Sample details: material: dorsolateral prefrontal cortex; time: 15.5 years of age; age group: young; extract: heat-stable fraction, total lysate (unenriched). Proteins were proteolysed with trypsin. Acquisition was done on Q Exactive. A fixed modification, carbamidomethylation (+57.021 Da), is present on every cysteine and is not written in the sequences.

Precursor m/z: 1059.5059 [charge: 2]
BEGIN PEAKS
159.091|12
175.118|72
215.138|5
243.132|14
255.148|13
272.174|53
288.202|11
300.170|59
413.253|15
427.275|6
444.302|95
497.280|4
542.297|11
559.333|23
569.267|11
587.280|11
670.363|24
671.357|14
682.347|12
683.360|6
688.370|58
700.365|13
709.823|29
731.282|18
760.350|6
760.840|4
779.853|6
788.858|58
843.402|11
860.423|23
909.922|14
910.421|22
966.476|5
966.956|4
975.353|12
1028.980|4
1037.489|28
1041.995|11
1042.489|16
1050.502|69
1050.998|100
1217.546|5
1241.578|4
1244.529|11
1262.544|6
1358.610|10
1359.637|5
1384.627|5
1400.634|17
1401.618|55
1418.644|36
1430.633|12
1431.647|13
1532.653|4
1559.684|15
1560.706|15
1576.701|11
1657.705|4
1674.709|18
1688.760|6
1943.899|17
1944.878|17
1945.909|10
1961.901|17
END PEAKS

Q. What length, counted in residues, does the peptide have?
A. 19 residues long.

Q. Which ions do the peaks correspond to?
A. 175.118 = y1+ | 444.302 = y3+ | 559.333 = y4+ | 688.370 = y5+ | 860.423 = y7+ | 1418.644 = y13+ | 709.823 = y13++ | 760.350 = y14++ | 1576.701 = y15+ | 788.858 = y15++ | 909.922 = y17++ | 966.476 = y18++ | 300.170 = b2+ | 413.253 = b3+ | 542.297 = b4+ | 700.365 = b6+ | 1430.633 = b14+ | 1559.684 = b15+ | 1674.709 = b16+ | 1943.899 = b18+ | 427.275 = y3-NH3+ | 670.363 = y5-H2O+ | 843.402 = y7-NH3+ | 1217.546 = y11-NH3+ | 1400.634 = y13-H2O+ | 1401.618 = y13-NH3+ | 779.853 = y15-H2O++ | 682.347 = b6-H2O+ | 272.174 = a2+ | 1050.502 = precursor-H2O++ | 1050.998 = precursor-NH3++ | 215.138 = internal-LE-CO | 243.132 = internal-LE | 159.091 = imm W | 910.421 = y17++ 13C | 1431.647 = b14+ 13C

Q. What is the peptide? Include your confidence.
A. WLLEGTPSSASEGDEDLRR (confidence 99%)